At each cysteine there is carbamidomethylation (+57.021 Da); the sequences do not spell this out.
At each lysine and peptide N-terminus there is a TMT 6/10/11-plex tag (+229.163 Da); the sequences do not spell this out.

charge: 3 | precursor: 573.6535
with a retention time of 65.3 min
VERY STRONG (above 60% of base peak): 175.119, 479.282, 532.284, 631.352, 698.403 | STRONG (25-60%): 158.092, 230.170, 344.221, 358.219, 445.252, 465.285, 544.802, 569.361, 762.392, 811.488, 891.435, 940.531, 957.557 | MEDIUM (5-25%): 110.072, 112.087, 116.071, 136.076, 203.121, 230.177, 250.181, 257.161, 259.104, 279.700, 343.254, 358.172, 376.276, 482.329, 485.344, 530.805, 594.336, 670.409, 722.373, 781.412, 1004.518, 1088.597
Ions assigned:
175.119	y(1)
445.252	y(4)
532.284	y(5)
631.352	y(6)
762.392	y(7)
891.435	y(8)
1004.518	y(9)
343.254	b(1)
250.181	b(2) 2+
358.219	b(4) 2+
957.557	b(6)
479.282	b(6) 2+
1088.597	b(7)
544.802	b(7) 2+
594.336	b(8) 2+
158.092	y(1)-NH3
257.161	y(2)-NH3
482.329	b(2)-NH3
569.361	b(3)-NH3
698.403	b(4)-NH3
811.488	b(5)-NH3
940.531	b(6)-NH3
259.104	int SGN
358.172	int VSGN
112.087	Imm-R-NH3
230.170	cleaved tag
Matches:
1. LRSELEMVSGNVR - 0.99
Elemental formula: C69[13C]4H128N21[15N]O23S
Monoisotopic mass: 1717.9348 Da
Intensity explained: 76%
Taxon: Homo sapiens

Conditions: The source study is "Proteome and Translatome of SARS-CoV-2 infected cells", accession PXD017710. The sample is from Homo sapiens. Sample details: run type: fraction series; material: cells; fraction: 4. Protein cleavage by trypsin. The spectra come from Q Exactive HF, and fragmentation was by HCD.